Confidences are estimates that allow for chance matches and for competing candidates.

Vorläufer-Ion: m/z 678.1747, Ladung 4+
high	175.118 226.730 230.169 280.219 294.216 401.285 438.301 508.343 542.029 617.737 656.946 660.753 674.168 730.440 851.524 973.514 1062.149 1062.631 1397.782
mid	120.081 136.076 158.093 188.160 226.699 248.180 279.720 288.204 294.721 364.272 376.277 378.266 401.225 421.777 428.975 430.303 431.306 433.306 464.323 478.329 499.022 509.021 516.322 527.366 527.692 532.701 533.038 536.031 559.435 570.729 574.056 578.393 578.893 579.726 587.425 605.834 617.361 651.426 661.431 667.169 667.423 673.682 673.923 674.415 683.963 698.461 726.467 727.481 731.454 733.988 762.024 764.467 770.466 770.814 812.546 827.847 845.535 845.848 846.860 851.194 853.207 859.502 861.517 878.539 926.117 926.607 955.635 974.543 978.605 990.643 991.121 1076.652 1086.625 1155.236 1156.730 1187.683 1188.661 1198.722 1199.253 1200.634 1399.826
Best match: [+229.1629]-K[+229.1629]PASIK[+229.1629]PLTLNELTDLLR (99%)
Molecular formula: C115[13C]12H220N27[15N]3O33; Error: -2.8 ppm; Matched intensity: 60%; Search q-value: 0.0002; Residues whose order the peaks leave open: P2-A3, P7-L8
Ion assignments:
- 230.169: intact tag
- 175.118: y(1)
- 660.753: b(12)^3
- 542.029: b(9)^3
- 294.216: b(1)^2
- 401.285: y(3)
- 438.301: b(6)^3
- 1397.782: y(12)
- 617.737: b(11)^3
- 1062.149: y(17)^2
- 730.440: y(6)
- 674.168: precursor-NH3^4 M+1
- 656.946: b(6)^2
- 508.343: b(8)^3
- 973.514: y(8)
- 673.923: precursor-NH3^4
- 617.361: y(5)
- 587.425: b(1)
- 726.467: internal PASIK[+229.1629]
- 674.415: precursor-NH3^4 M+2
- 579.726: b(10)^3
- 770.466: b(15)^3
- 421.777: b(4)^2
- 1187.683: y(10)
- 990.643: b(12)^2
- 926.117: b(11)^2
- 294.721: b(1)^2 M+1
- 859.502: y(7)
- 731.454: y(6) M+1
- 1086.625: y(9)
- 673.682: precursor-H2O^4
- 812.546: b(9)^2
- 926.607: b(11)^2 M+1
- 762.024: b(8)^2
- 516.322: y(4)
- 158.093: y(1)-NH3
- 698.461: b(13)^3
- 478.329: b(5)^2
- 727.481: internal PASIK[+229.1629] M+1
- 955.635: b(5)
- 378.266: b(3)^2
- 1155.236: b(15)^2
- 288.204: y(2)
- 845.848: b(17)^3
- 559.435: a(1)

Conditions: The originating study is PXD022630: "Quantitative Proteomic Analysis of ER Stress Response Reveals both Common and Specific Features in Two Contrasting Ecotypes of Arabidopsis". The sample was obtained from Arabidopsis thaliana. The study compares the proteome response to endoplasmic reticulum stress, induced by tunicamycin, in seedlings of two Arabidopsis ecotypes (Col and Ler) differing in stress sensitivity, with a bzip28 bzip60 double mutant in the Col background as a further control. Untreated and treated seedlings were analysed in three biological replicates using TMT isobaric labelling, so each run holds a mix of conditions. The digestion used trypsin. The instrument was Q Exactive, and the fragmentation method was HCD.